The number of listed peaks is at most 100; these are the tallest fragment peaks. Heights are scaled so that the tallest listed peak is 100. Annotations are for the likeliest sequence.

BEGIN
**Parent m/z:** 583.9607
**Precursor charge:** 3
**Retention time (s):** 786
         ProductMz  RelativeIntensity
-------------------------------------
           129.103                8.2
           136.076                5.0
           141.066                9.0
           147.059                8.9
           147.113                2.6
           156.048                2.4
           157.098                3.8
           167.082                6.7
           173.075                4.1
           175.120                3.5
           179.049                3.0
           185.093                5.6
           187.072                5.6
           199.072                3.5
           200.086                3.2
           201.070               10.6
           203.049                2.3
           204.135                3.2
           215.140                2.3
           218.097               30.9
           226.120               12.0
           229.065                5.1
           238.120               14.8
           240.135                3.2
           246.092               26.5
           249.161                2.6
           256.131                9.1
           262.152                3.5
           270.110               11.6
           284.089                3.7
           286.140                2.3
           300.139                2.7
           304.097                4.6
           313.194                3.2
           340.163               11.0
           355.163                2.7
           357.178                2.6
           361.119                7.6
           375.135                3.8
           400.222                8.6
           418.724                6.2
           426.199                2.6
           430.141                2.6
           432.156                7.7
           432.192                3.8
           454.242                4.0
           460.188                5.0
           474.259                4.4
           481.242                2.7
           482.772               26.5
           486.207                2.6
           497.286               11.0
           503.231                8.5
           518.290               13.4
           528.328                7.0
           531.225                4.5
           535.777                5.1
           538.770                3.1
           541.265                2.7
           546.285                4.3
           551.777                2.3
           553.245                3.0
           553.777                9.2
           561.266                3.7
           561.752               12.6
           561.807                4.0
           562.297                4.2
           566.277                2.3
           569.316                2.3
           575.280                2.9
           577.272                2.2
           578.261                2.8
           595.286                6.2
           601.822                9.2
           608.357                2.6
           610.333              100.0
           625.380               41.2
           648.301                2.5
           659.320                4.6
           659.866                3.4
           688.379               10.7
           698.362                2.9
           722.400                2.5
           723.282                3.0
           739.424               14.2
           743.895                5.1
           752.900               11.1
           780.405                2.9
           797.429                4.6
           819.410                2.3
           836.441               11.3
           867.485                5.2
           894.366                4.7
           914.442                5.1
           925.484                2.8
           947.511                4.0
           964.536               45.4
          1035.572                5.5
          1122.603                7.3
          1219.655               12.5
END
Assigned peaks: 147.113 y1 +K; 528.328 y4 +PQR; 625.380 y5 +P; 313.194 y5++; 739.424 y6 +N; 867.485 y7 +Q; 964.536 y8 +P; 482.772 y8++; 1035.572 y9 +A; 518.290 y9++; 1122.603 y10 +S; 561.807 y10++; 1219.655 y11 +P; 610.333 y11++; 659.866 y12++ +V; 688.379 y13++ +G; 752.900 y14++ +E; 246.092 b2 +AC(+71.04); 375.135 b3 +E; 432.156 b4 +G; 531.225 b5 +V; 129.103 y1-H2O; 608.357 y5-NH3; 722.400 y6-NH3; 947.511 y8-NH3; 474.259 y8-NH3++; 601.822 y11-NH3++; 743.895 y14-H2O++; 218.097 a2; 503.231 a5; 157.098 GV internal; 167.082 PS-H2O internal; 185.093 PS internal; 187.072 EG internal; 226.120 PQ internal; 238.120 PSA-H2O internal; 256.131 PSA internal; 286.140 EGV internal; 304.097 C(+71.04)E internal; 340.163 PQN internal; 361.119 C(+71.04)EG internal; 460.188 C(+71.04)EGV internal; 481.242 PSAPQ internal; 595.286 PSAPQN internal
Proposed sequence: AC(+71.04)EGVPSAPQNPPQRK (confidence 0.75)

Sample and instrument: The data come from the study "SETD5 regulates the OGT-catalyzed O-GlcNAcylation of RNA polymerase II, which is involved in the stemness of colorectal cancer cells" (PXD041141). Sample from Homo sapiens. Sample details: strain: HEK293T; material: cells, anti-FLAG immunoprecipitate (SETD5 gel band); genotype: Flag-SETD5 and OGT overexpression; treatment: Thiamet-G (OGA inhibitor); extract: anti-FLAG immunoprecipitation, in-gel tryptic digest. The proteins underwent trypsin digestion. Instrument and fragmentation method: Orbitrap Fusion Lumos, HCD.